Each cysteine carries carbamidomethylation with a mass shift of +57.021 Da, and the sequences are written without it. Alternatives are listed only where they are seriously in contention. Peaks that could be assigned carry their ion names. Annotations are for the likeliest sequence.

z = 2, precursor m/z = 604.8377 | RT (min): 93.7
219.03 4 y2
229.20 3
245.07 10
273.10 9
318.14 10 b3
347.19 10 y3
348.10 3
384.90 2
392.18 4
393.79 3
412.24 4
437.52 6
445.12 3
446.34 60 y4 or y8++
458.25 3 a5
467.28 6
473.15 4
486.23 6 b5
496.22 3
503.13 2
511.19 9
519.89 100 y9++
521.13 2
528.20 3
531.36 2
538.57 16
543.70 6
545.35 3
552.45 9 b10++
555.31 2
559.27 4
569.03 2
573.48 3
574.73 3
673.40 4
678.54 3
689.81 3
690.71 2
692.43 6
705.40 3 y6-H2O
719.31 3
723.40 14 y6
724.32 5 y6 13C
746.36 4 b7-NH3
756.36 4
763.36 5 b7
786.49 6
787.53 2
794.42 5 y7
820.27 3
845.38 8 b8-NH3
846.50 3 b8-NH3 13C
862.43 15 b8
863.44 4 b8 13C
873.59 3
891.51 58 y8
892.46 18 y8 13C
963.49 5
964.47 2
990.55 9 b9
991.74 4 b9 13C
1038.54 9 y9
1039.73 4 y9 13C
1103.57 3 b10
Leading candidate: GIFPANYVKLS, 99%
Chemical formula: C58H89N13O15 | Theoretical neutral mass: 1207.6601 Da | Intensity explained: 69% | Backbone bonds with an ion: 8 of 10 | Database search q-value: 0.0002

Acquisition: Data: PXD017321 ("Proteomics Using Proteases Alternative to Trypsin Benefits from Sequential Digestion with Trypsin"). Material from Schizosaccharomyces pombe OY26 was analysed. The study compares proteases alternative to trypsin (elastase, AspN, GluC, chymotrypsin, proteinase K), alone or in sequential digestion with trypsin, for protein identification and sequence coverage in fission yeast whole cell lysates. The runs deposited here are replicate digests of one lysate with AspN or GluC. The sample: strain: oy26; material: whole cell lysate; extract: in-gel digest with GluC. Proteolytic enzyme: Glu-C. Setup: LTQ Orbitrap Elite, CID. Fragment m/z values are accurate only to about 0.5.